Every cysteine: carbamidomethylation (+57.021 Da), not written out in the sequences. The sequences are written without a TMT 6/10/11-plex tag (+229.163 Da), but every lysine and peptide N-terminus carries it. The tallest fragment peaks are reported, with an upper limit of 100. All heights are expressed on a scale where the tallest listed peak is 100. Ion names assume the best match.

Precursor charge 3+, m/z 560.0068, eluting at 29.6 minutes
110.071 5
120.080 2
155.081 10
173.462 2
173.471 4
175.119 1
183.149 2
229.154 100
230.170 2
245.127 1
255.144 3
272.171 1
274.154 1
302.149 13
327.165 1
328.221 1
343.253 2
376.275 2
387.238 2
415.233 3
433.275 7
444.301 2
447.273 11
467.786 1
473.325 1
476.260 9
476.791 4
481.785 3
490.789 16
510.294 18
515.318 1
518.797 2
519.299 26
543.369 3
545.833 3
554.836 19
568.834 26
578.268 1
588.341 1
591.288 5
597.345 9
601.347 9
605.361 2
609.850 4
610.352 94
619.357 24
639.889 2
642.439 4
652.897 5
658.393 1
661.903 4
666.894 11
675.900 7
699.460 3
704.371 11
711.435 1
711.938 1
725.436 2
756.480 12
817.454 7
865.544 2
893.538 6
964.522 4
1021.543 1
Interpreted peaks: H immonium (110.07) | y2 (229.15) | whole tag (230.17) | y3 (328.22) | b1 (343.25) | b2 (444.30) | b7 2+ (447.27) | b8-H2O 2+ (481.79) | b8 2+ (490.79) | b9-H2O 2+ (510.29) | b9 2+ (519.30) | b3 (543.37) | b10 2+ (568.83) | b11-H2O 2+ (610.35) | b11 2+ (619.36) | b4 (642.44) | b12-H2O 2+ (666.89) | b12 2+ (675.90) | b5 (699.46) | b13 2+ (725.44) | b6 (756.48) | a7 (865.54) | b7 (893.54)
Sequence: ITVVGGHSGVTIVPL - confident
Modifications: only the fixed ones
Chemical formula: C74[13C]4H133N18[15N]O21
Calculated mass: 1677.0028 Da
Mass error: -2.5 ppm
Share of listed intensity explained: 70%
Backbone bonds with an ion: 13 of 14
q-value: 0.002
From protein: Malate dehydrogenase (CTHT_0032190, G0S4Z3)
Protein positions: 190-204
Precursor neutral mass: 1676.999 Da

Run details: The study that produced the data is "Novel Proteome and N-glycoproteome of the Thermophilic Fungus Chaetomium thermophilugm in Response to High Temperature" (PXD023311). Biological source: Thermochaetoides thermophila. Protein digestion was performed with trypsin. Tandem mass spectra were obtained on Q Exactive Plus by means of HCD fragmentation.